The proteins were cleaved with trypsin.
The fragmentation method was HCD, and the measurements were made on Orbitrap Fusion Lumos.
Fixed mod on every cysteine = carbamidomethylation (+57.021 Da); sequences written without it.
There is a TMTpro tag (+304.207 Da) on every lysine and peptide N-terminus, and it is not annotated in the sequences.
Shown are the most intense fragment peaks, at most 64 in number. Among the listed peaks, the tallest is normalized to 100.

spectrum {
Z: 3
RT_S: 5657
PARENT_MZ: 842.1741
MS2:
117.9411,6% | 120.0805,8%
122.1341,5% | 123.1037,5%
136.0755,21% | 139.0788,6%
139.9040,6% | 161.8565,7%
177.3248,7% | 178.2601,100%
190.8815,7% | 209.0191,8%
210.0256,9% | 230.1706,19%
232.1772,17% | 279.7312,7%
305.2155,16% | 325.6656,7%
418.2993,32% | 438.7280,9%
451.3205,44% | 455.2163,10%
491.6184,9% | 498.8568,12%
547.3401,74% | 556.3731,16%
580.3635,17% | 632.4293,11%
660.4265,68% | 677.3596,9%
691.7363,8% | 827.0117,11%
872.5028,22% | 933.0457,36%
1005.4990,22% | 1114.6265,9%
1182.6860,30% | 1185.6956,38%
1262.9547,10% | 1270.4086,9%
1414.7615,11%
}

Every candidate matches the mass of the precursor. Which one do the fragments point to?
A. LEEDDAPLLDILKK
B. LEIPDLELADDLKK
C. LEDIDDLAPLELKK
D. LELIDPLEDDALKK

LEIPDLELADDLKK, option B. Looking at matched b and y ions, we get 4 for A, 10 for B, 5 for C and 6 for D.

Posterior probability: 0.99
Fragment assignments:
- b2, 547.3401
- b3, 660.4265
- y1, 451.3205
- y11++, 933.0457
- b1, 418.2993
- b5, 872.5028
- y4++, 556.3731
- whole tag, 305.2155
- y3++, 498.8568
- a3, 632.4293
- y9++, 827.0117
- internal-EIPD, 455.2163
- b7, 1114.6265